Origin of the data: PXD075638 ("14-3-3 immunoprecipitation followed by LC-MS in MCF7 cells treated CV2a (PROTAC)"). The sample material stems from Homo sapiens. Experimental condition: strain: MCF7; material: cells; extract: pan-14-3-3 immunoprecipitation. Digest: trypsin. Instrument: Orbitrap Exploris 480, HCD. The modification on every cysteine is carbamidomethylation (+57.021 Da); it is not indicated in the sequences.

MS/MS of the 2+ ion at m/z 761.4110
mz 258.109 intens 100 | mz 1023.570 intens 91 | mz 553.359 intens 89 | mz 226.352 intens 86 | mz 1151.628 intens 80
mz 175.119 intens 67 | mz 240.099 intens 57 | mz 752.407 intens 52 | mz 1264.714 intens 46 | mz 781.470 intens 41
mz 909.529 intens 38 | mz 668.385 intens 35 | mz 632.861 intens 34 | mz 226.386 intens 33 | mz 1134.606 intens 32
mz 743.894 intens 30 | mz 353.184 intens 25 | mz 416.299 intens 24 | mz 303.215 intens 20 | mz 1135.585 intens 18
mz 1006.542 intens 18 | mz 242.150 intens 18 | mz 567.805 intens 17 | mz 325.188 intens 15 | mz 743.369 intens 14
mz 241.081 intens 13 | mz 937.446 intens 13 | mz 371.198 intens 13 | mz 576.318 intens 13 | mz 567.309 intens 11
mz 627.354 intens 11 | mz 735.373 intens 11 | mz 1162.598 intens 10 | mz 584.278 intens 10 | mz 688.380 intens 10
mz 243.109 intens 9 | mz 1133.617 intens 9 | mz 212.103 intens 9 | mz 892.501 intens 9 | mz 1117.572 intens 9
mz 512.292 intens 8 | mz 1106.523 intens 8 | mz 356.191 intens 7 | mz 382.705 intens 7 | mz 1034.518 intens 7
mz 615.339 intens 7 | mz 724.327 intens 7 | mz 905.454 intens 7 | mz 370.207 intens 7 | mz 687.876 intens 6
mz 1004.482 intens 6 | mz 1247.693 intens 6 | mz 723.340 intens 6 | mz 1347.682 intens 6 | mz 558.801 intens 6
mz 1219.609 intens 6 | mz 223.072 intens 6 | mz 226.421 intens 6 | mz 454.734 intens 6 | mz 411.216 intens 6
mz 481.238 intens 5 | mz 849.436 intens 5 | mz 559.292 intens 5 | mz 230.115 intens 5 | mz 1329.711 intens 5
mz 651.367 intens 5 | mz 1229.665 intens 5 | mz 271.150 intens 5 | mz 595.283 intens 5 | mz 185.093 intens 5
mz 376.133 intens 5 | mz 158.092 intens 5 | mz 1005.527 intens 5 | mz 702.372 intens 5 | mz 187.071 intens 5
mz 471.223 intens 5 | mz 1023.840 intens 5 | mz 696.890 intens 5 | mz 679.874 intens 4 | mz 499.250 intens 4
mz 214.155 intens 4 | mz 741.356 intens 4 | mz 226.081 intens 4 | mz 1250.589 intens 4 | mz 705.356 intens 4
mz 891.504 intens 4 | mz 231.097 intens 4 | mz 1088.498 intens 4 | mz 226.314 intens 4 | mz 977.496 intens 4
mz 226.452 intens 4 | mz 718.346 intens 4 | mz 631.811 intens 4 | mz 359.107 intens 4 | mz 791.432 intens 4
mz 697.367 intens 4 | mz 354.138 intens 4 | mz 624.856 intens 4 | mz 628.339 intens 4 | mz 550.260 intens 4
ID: EQIQNQLDHLKR
Probability correct: 99%
PTMs: none
Molecular formula: C64H108N22O21
Monoisotopic mass: 1520.8059 Da
Precursor mass error: +1.0 ppm
Share of listed intensity explained: 68%
Bond coverage: 11 of 11
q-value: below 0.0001
Source protein: Zinc finger protein RFP (TRIM27, P14373)
Location: 141-152
Taxon: Homo sapiens
Neutral mass: 1520.807 Da
Order not shown by the fragments: none
Interpreted peaks:
b2	258.109
y8	1023.570
y4	553.359
y9	1151.628
y1	175.119
b2-H2O	240.099
parent-H2O 2+	752.407
y10	1264.714
y6	781.470
y7	909.529
y5	668.385
y10 2+	632.861
y9-NH3	1134.606
b3-H2O	353.184
y3	416.299
y2	303.215
y8-NH3	1006.542
int(QI)	242.150
y9-NH3 2+	567.805
b2-NH3	241.081
y9 2+	576.318
y9-H2O 2+	567.309
y11-NH3 2+	688.380
int(QN)	243.109
y9-H2O	1133.617
y7-NH3	892.501
y8 2+	512.292
b9	1106.523
int(IQN)	356.191
b6-NH3	724.327
int(QIQ)	370.207
y10-NH3	1247.693
b6-H2O	723.340
b10	1219.609
b4-H2O	481.238
a2	230.115
b5-H2O	595.283
y1-NH3	158.092
int(NQLD)	471.223
y11 2+	696.890
b4	499.250
int(QI-CO)	214.155
b6	741.356